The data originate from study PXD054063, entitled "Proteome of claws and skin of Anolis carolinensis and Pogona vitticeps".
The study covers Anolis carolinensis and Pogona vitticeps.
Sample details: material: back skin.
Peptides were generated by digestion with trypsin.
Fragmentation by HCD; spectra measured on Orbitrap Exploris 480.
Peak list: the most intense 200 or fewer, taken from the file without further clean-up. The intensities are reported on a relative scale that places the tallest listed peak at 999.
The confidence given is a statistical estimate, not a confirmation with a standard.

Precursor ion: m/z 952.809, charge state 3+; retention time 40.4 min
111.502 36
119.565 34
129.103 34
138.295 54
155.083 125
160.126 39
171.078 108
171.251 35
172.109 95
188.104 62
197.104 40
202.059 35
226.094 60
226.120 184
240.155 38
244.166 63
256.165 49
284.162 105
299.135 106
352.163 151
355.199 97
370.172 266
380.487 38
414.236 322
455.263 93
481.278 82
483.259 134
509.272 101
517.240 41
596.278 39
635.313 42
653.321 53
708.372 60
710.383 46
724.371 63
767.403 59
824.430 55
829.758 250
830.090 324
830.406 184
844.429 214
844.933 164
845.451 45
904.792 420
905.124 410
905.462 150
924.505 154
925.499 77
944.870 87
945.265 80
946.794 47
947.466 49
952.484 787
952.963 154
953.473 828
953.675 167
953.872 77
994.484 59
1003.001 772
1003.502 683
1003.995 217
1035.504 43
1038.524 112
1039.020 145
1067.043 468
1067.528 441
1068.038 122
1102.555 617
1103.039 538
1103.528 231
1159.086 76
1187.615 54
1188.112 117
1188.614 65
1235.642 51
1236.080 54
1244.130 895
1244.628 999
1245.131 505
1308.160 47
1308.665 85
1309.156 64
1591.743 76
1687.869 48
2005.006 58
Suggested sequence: GSPGAP[Oxidation]GIAGAP[Oxidation]GFP[Oxidation]GARGP[Oxidation]AGPQGPAGAP[Oxidation]GPK
Est. probability: 0.20
Other candidates: GSPGAP[Oxidation]GIAGAP[Oxidation]GFP[Oxidation]GARGPAGP[Oxidation]QGPAGAP[Oxidation]GPK (0.20); none of these (0.60)
The site of the modification is ambiguous.
Observed mass: 2855.405 Da
Fragment ions (first sequence): 129.103 y1-H2O, 155.083 internal-PG, 171.078 internal-P[Oxidation]G, 226.120 internal-PQ, 244.166 y2, 284.162 y3-NH3, 299.135 b4, 352.163 b5-H2O, 355.199 internal-AP[Oxidation]GI, 370.172 b5, 414.236 y4, 483.259 internal-P[Oxidation]GIAGA, 509.272 internal-PGAP[Oxidation]GI, 635.313 b8-H2O, 653.321 b8, 710.383 y8, 724.371 b9, 767.403 y9, 844.429 y19^2+, 844.933 y19^2+ 13C, 904.792 y31^3+, 905.124 y31^3+ 13C, 905.462 y31^3+ 13C2, 946.794 p-H2O^3+, 947.466 b12-H2O, 994.484 y22-NH3^2+, 1003.001 y22^2+, 1003.502 y22^2+ 13C, 1003.995 y22^2+ 13C2, 1038.524 y23^2+, 1039.020 y23^2+ 13C, 1067.043 y24^2+, 1102.555 y25^2+, 1159.086 y26^2+, 1187.615 y27^2+, 1188.112 y27^2+ 13C, 1188.614 y27^2+ 13C2, 1244.130 y28^2+, 1244.628 y28^2+ 13C, 1245.131 y28^2+ 13C2, 1308.160 y30^2+, 1308.665 y30^2+ 13C, 1309.156 y30^2+ 13C2, 1687.869 y19, 2005.006 y22